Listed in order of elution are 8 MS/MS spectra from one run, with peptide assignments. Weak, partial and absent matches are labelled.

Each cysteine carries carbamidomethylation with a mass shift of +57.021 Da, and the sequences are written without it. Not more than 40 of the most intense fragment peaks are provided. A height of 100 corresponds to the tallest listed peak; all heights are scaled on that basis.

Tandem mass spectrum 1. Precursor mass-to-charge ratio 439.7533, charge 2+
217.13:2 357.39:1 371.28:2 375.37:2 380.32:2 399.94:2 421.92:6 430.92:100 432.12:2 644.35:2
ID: EKKIYPT
Match probability: 0.80
Competing matches: none in contention
Peak identities: 217.13 -> y2, 371.28 -> b6-H2O²⁺, 380.32 -> y3, 430.92 -> parent-H2O²⁺, 644.35 -> b5-H2O

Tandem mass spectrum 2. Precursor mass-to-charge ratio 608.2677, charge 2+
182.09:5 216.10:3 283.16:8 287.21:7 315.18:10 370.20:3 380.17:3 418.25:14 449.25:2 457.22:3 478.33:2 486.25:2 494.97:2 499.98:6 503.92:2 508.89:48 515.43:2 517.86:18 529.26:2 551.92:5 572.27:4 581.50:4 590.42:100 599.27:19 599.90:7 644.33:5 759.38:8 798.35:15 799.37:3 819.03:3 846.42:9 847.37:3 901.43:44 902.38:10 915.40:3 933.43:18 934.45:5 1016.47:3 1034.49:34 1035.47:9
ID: RFNPEDSSTY
Match probability: 0.99
Competing matches: none in contention
Modified residues: none
Precursor error: +0.4 ppm
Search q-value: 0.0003
Peak identities: 182.09 -> y1, 283.16 -> y2, 287.21 -> b2-NH3, 370.20 -> y3, 380.17 -> b6²⁺, 418.25 -> b3, 457.22 -> y4, 508.89 -> b9-H2O²⁺, 515.43 -> b4, 517.86 -> b9²⁺, 572.27 -> y5, 599.27 -> parent-H2O²⁺, 644.33 -> b5, 759.38 -> b6, 798.35 -> y7, 799.37 -> y7 M+1, 846.42 -> b7, 847.37 -> b7 M+1, 915.40 -> b8-H2O, 933.43 -> b8, 934.45 -> b8 M+1, 1016.47 -> b9-H2O, 1034.49 -> b9, 1035.47 -> b9 M+1

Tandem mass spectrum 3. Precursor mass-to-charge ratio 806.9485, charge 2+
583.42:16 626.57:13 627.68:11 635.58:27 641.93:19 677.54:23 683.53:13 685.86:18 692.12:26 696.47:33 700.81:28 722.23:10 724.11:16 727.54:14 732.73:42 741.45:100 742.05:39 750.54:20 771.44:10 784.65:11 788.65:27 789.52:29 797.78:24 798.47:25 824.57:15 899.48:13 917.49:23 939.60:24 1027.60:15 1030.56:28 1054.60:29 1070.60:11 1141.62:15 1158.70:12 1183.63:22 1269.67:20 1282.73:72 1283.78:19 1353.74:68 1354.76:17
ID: VINQKLKDDEVAQL
Match probability: 0.99
Competing matches: none in contention
Modified residues: none
Precursor error: -0.5 ppm
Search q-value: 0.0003
Protein: L-lactate dehydrogenase B chain (LDHB, P07195)
Protein positions: 304-317
Peak identities: 583.42 -> b5, 641.93 -> b11²⁺, 677.54 -> b12²⁺, 696.47 -> b6, 700.81 -> y12²⁺, 741.45 -> b13²⁺, 789.52 -> y7, 824.57 -> b7, 899.48 -> y8-H2O, 917.49 -> y8, 939.60 -> b8, 1030.56 -> y9, 1054.60 -> b9, 1141.62 -> y10-NH3, 1158.70 -> y10, 1183.63 -> b10, 1269.67 -> y11-NH3, 1282.73 -> b11, 1283.78 -> b11 M+1, 1353.74 -> b12, 1354.76 -> b12 M+1

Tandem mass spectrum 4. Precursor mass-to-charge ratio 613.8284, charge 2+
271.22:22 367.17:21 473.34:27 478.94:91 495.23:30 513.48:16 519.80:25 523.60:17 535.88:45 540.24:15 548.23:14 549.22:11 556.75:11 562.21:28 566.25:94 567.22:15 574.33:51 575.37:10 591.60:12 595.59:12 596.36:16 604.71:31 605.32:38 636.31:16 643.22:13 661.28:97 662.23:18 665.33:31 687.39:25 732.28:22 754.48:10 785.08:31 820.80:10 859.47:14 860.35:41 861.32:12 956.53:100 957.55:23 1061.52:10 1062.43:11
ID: VGNPGN[Deamidated]ITGARGL
Match probability: 0.95
Competing matches: none in contention
Modified residues: deamidation on N6
Precursor error: +0.6 ppm
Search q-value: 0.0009
Protein: Tyrosine-protein kinase receptor UFO (AXL, P30530)
Protein positions: 38-50
Peak identities: 271.22 -> b3, 473.34 -> y5, 478.94 -> y10²⁺, 519.80 -> b11²⁺, 535.88 -> y11²⁺, 540.24 -> b6, 574.33 -> y6, 575.37 -> y6 M+1, 605.32 -> parent-H2O²⁺, 636.31 -> b7-NH3, 687.39 -> y7, 754.48 -> b8, 859.47 -> y9, 956.53 -> y10, 957.55 -> y10 M+1

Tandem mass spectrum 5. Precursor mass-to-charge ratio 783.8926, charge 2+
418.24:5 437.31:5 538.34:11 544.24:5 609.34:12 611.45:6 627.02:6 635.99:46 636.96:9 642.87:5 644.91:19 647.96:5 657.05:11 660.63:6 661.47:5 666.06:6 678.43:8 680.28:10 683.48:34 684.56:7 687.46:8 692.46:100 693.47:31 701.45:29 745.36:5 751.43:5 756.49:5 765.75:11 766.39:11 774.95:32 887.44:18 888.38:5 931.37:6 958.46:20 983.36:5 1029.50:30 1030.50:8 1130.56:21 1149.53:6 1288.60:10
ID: VDESGTRAAAATGTIF
Match probability: 0.99
Competing matches: none in contention
Modified residues: none
Precursor error: +1.3 ppm
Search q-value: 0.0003
Protein: Plasma serine protease inhibitor (SERPINA5, P05154)
Protein positions: 355-370
Peak identities: 437.31 -> y4, 538.34 -> y5, 609.34 -> y6, 635.99 -> b14-H2O²⁺, 644.91 -> b14²⁺, 680.28 -> y7, 692.46 -> b15-H2O²⁺, 701.45 -> b15²⁺, 745.36 -> b7, 751.43 -> y8, 774.95 -> parent-H2O²⁺, 887.44 -> b9, 888.38 -> b9 M+1, 958.46 -> b10, 1029.50 -> b11, 1030.50 -> b11 M+1, 1130.56 -> b12, 1288.60 -> b14

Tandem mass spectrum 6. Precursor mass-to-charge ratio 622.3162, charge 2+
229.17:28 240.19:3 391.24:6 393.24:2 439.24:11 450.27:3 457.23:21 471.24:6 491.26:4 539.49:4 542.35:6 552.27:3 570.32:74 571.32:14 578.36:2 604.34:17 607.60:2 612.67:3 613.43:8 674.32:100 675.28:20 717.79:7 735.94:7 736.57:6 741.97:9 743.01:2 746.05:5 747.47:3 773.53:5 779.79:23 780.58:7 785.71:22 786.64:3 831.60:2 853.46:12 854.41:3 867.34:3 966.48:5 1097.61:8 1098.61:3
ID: VIEEVPGELMQ
Match probability: 0.99
Competing matches: none in contention
Modified residues: none
Precursor error: +1.0 ppm
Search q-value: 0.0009
Peak identities: 391.24 -> y3, 471.24 -> b4, 542.35 -> a5, 552.27 -> b5-H2O, 570.32 -> b5, 571.32 -> b5 M+1, 613.43 -> parent-H2O²⁺, 674.32 -> y6, 675.28 -> y6 M+1, 773.53 -> y7, 853.46 -> b8, 854.41 -> b8 M+1, 966.48 -> b9, 1097.61 -> b10, 1098.61 -> b10 M+1

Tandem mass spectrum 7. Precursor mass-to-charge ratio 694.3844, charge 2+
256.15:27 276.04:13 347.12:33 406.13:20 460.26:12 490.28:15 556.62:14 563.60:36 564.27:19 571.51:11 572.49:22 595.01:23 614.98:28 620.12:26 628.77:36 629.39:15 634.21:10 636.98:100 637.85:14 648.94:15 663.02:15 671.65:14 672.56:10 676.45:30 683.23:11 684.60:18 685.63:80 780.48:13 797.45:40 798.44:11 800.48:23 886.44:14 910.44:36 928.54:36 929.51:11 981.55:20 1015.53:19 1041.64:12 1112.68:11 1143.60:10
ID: DCAIKKGLEQLL
Match probability: 0.99
Competing matches: none in contention
Modified residues: only the fixed ones
Precursor error: +0.1 ppm
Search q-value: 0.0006
Protein: Collagen alpha-1(VI) chain (COL6A1, P12109)
Protein positions: 130-141
Peak identities: 276.04 -> b2, 347.12 -> b3, 460.26 -> b4, 572.49 -> b10²⁺, 628.77 -> b11²⁺, 636.98 -> y11²⁺, 685.63 -> parent-H2O²⁺, 800.48 -> y7, 886.44 -> b8, 928.54 -> y8, 929.51 -> y8 M+1, 1015.53 -> b9, 1041.64 -> y9, 1112.68 -> y10, 1143.60 -> b10

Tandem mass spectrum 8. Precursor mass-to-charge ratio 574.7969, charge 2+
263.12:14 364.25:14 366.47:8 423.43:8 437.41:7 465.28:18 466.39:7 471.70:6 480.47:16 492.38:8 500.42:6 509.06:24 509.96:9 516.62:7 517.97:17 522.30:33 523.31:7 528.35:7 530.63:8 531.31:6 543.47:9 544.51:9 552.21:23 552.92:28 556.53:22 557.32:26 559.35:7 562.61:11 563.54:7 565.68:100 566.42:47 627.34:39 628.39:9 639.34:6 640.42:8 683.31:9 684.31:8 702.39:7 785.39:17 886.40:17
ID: LGLEDVGTTPF
Match probability: 0.99
Competing matches: none in contention
Modified residues: none
Precursor error: +2.7 ppm
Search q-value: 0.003
Protein: Nidogen-1 (NID1, P14543)
Protein positions: 303-313
Peak identities: 263.12 -> y2, 364.25 -> y3, 465.28 -> y4, 466.39 -> y4 M+1, 522.30 -> y5, 523.31 -> y5 M+1, 528.35 -> b5, 565.68 -> parent-H2O²⁺, 627.34 -> b6, 628.39 -> b6 M+1, 684.31 -> b7, 785.39 -> b8, 886.40 -> b9

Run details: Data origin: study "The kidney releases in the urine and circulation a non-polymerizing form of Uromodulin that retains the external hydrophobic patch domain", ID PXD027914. The sample derives from Homo sapiens. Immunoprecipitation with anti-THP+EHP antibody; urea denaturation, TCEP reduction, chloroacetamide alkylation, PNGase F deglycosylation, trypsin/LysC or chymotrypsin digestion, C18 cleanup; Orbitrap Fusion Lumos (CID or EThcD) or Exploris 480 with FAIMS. Sample conditions: method: Orbitrap Fusion Lumos, chymotrypsin digest, CID. The protease used was chymotrypsin. These are CID spectra. Low-resolution MS/MS; allow 0.5 m/z on fragment masses.